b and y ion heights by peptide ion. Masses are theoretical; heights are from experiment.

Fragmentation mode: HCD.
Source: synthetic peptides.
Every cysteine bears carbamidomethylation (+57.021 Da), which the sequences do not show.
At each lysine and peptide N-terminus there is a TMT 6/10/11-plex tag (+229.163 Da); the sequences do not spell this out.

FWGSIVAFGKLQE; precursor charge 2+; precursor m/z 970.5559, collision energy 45
148.060	3	y1
377.239	100	b1
563.318	26	b2
620.339	44	b3
707.371	85	b4
746.461	10	y4
803.482	20	y5
820.456	38	b5
919.524	26	b6
950.551	9	y6
990.561	10	b7
1021.588	7	y7

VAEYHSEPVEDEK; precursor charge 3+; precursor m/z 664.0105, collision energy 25
376.276	7	y1
415.224	22	b5++
458.740	21	b6++
473.258	55	y6++
505.318	13	y2
523.261	100	b7++
529.318	14	b3
537.779	3	y7++
571.788	11	b8++
581.295	3	y8++
620.345	17	y3
621.322	24	b9++
649.825	4	y9++
685.843	16	b10++
692.382	11	b4
731.357	14	y10++
743.357	13	b11++
749.388	21	y4
807.878	3	b12++
829.441	8	b5
831.396	1	y12++
848.456	5	y5
916.473	6	b6
945.509	59	y6
1045.515	15	b7
1074.552	4	y7
1161.584	8	y8

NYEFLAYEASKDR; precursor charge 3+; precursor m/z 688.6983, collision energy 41
175.119	93	y1
290.146	7	y2
344.213	51	b1
367.722	2	y4++
403.240	27	y5++
467.761	3	y6++
507.276	36	b2
549.293	5	y7++
584.812	6	y8++
636.319	100	b3
641.354	6	y9++
647.404	1	y3
714.888	7	y10++
734.436	7	y4
779.409	4	y11++
783.387	71	b4
805.473	15	y5
860.941	3	y12++
896.472	28	b5
934.516	12	y6
945.488	8	b12++
967.509	24	b6
1097.579	14	y7
1130.572	3	b7
1168.616	16	y8
1259.615	3	b8
1281.700	7	y9
1428.768	4	y10

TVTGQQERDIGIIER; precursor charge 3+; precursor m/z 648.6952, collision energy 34
175.119	100	y1
304.162	7	y2
331.218	14	b1
417.246	14	y3
430.286	21	b2
486.285	29	y8++
531.334	21	b3
565.312	7	b8++
587.351	36	y5
588.355	21	b4
622.825	57	b9++
700.435	36	y6
707.376	7	y12++
707.878	43	b11++
716.414	14	b5
757.900	14	y13++
764.420	43	b12++
807.434	14	y14++
815.462	14	y7
820.962	21	b13++
885.483	43	b14++